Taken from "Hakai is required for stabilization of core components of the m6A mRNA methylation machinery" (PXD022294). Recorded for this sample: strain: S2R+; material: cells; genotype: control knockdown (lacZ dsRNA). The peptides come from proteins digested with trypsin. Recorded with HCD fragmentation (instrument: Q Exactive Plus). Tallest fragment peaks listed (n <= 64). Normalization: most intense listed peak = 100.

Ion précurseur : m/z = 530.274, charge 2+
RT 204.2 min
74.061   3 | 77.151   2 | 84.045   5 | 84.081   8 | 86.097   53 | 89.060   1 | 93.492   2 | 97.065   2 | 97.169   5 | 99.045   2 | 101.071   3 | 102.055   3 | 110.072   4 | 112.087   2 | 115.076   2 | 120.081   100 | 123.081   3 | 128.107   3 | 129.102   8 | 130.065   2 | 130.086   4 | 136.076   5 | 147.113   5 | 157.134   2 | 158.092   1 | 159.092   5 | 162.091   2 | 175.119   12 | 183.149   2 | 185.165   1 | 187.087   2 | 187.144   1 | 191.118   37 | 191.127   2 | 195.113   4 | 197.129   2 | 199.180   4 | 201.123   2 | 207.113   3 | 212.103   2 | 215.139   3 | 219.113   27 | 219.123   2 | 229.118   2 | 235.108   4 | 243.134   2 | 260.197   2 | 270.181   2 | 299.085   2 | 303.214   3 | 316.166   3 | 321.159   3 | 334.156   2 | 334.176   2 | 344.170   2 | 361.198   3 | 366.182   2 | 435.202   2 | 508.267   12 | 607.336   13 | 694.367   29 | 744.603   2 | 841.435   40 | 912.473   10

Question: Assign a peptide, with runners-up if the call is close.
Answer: FAFSVFWR - high

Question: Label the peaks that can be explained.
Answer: 112.087: imm R-NH3; 120.081: imm F; 158.092: y1-NH3; 159.092: imm W; 175.119: y1; 191.118: a2; 207.113: internal-FS-CO; 219.113: b2; 235.108: internal-FS; 316.166: internal-FSV-H2O; 334.156: internal-FW; 334.176: internal-FSV; 344.170: y2-NH3; 361.198: y2; 366.182: b3; 435.202: b4-H2O; 508.267: y3; 607.336: y4; 694.367: y5; 841.435: y6; 912.473: y7

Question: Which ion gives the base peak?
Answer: m/z: 120.081 | Ion: imm F | Description: the immonium ion of phenylalanine